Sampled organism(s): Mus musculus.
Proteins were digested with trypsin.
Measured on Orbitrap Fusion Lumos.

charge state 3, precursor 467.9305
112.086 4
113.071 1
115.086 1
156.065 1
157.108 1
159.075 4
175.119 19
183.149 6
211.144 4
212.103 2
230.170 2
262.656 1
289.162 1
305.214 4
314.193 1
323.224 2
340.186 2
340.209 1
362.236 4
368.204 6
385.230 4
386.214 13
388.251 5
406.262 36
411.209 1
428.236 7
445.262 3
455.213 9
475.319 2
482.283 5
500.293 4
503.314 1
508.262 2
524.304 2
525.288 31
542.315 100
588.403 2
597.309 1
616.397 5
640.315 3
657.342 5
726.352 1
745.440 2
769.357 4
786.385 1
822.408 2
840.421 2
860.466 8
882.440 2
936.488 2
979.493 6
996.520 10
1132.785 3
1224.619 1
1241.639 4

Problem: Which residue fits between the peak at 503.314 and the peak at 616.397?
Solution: Observed difference: 113.083. Matching residue: leucine or isoleucine (L/I). Residue mass: 113.084.

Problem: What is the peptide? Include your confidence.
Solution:
1. (tmtpro)-TPLEDPNRR - 99%

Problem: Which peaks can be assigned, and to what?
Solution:
112.09	R-NH3 immonium
157.11	y1-H2O
175.12	y1
183.15	int(PL-CO)
211.14	int(PL)
212.10	int(PN)
305.21	cleaved tag
314.19	y2-NH3
340.19	int(PLE)
368.20	int(PNR)
406.26	b1
428.24	y3-NH3
445.26	y3
455.21	int(PLED)
475.32	a2
503.31	b2
524.30	y4-H2O
525.29	y4-NH3
542.32	y4
588.40	a3
616.40	b3
640.32	y5-NH3
657.34	y5
745.44	b4
769.36	y6-NH3
786.39	y6
860.47	b5
882.44	y7-NH3
979.49	y8-NH3
996.52	y8

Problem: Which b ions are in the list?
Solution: b1, b2, b3, b4 and b5.

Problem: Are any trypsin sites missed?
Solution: It contains 1, located after R8.